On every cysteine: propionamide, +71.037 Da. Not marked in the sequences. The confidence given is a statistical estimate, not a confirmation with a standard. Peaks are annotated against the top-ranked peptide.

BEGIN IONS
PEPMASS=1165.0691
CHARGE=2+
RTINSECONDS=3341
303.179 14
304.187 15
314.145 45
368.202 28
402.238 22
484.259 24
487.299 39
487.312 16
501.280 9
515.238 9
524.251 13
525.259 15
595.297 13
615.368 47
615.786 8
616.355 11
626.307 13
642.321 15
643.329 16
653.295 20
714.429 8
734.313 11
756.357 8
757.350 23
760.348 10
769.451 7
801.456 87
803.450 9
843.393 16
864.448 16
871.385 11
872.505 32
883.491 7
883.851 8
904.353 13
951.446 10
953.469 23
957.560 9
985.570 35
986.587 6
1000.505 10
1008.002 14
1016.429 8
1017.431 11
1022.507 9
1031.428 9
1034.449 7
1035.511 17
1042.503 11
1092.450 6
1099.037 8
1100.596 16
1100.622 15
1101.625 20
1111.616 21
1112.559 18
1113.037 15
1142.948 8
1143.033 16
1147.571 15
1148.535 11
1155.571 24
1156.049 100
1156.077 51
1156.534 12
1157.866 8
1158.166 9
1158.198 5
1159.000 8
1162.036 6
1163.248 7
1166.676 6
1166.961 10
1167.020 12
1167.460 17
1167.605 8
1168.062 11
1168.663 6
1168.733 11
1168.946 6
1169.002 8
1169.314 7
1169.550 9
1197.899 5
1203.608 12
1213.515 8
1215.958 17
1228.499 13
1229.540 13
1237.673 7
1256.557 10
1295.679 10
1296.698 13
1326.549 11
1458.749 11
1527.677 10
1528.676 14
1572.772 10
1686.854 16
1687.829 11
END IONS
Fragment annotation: -
Plausible peptides: no peptide assigned

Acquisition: organism=Homo sapiens. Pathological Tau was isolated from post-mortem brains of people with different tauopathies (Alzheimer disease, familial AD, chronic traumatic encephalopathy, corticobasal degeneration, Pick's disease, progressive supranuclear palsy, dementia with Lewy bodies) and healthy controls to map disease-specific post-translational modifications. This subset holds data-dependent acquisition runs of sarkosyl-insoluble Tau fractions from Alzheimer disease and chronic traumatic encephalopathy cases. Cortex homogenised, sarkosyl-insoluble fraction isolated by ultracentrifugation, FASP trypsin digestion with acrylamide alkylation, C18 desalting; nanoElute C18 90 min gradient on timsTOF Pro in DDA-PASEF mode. The sample: material: cerebral cortex; clinical group: Alzheimer disease; extract: sarkosyl-insoluble fraction. Protein digestion was performed with trypsin. Acquired on timsTOF Pro.